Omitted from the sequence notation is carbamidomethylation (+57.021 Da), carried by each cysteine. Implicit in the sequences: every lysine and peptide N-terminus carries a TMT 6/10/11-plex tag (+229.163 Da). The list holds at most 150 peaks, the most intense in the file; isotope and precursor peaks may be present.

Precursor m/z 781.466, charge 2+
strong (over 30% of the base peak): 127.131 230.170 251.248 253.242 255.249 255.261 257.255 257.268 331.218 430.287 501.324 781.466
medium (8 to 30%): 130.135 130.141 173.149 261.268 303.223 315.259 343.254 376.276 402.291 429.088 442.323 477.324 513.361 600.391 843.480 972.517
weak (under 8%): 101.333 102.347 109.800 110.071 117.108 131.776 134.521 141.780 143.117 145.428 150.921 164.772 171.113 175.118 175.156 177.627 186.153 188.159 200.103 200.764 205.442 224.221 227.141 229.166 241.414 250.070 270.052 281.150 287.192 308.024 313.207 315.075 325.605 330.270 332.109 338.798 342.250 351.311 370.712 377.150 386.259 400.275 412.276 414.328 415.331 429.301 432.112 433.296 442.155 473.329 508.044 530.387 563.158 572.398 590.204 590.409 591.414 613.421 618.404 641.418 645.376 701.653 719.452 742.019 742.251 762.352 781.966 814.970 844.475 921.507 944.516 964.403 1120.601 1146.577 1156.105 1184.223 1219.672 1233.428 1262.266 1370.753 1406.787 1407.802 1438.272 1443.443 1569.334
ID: IVAQSDEITK
Conf.: firm
Other possibilities: none
PTMs: only the fixed ones
Chemical formula: C63[13C]8H122N14[15N]2O22
Calculated mass: 1560.9129 Da
Share of listed intensity explained: 33%
Bond coverage: 8 of 9
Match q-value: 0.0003
Protein's organism: Cyprinodon variegatus
Observed mass: 1560.917 Da
Matched peaks: 376.28 [y1], 477.32 [y2], 590.41 [y3], 719.45 [y4], 921.51 [y6], 1120.60 [y8], 1219.67 [y9], 343.25 [b1], 442.32 [b2], 513.36 [b3], 641.42 [b4], 843.48 [b6], 972.52 [b7], 572.40 [y3-H2O], 315.26 [a1], 414.33 [a2], 613.42 [a4], 781.47 [precursor^2+], 230.17 [whole tag], 127.13 [reporter], 130.14 [reporter], 130.14 [reporter], 415.33 [a2 isotope], 591.41 [y3 isotope], 781.97 [precursor^2+ isotope]

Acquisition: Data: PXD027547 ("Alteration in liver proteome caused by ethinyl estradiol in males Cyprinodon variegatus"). The sample derives from Cyprinodon variegatus. The sample: run type: fraction series; material: liver; sex: male; TMT mix: 5 ethinyl estradiol 100 ng/L pools and 5 solvent control (DMSO) pools; time: 7 days exposure. The digesting enzyme was trypsin. For these measurements the instrument was LTQ Orbitrap Elite.